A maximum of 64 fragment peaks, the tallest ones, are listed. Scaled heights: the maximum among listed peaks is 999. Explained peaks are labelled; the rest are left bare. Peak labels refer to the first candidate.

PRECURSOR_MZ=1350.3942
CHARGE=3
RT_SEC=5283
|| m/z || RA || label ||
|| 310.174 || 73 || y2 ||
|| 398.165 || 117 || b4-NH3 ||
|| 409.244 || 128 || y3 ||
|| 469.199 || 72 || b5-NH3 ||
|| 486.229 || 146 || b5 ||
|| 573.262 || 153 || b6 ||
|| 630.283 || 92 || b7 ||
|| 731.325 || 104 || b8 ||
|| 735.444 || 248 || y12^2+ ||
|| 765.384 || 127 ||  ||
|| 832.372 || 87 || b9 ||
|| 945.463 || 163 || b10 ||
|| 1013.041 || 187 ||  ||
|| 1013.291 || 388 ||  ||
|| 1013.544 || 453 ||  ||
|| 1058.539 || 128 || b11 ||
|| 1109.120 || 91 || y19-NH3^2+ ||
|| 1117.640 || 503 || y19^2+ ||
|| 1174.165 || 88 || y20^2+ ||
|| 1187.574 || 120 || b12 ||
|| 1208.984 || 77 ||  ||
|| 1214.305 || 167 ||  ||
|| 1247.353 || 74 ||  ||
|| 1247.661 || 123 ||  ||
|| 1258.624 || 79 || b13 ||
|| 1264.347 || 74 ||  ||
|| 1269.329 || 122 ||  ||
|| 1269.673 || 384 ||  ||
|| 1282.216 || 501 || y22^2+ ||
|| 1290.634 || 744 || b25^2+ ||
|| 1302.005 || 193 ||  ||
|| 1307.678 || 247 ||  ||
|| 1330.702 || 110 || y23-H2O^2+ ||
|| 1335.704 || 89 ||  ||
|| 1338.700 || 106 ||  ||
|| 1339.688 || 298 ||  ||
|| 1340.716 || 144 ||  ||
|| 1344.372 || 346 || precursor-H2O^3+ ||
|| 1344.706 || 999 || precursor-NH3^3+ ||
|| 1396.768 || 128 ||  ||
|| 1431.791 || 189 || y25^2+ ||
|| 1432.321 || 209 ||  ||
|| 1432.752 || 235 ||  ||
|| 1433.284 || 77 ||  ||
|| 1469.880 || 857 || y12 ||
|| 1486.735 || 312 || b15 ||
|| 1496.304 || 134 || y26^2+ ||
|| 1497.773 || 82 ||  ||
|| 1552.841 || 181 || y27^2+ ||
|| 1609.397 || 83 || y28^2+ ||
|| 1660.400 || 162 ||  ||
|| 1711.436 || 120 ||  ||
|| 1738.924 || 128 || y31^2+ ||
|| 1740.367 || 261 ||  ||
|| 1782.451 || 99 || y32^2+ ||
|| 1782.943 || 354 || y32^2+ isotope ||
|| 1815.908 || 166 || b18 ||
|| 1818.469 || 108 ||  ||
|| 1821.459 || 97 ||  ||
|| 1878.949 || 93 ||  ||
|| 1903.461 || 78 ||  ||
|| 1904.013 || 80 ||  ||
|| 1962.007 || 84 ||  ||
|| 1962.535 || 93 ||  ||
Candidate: KDGNASGTTLLEALDCILPPTRPTDKPLRLPLQDVYK (good)
Calculated mass: 4048.1667 Da | Mass error: -1.5 ppm | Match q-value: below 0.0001 | Observed mass: 4048.161 Da

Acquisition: Derived from Homo sapiens. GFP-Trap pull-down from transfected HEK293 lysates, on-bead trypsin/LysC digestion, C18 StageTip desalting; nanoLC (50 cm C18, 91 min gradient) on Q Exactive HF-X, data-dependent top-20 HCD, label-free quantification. Conditions of this sample: strain: HEK293; material: cell lysate; extract: GFP-Trap affinity pull-down. The proteins underwent trypsin digestion. Spectra were acquired by HCD fragmentation; the instrument was Q Exactive HF-X.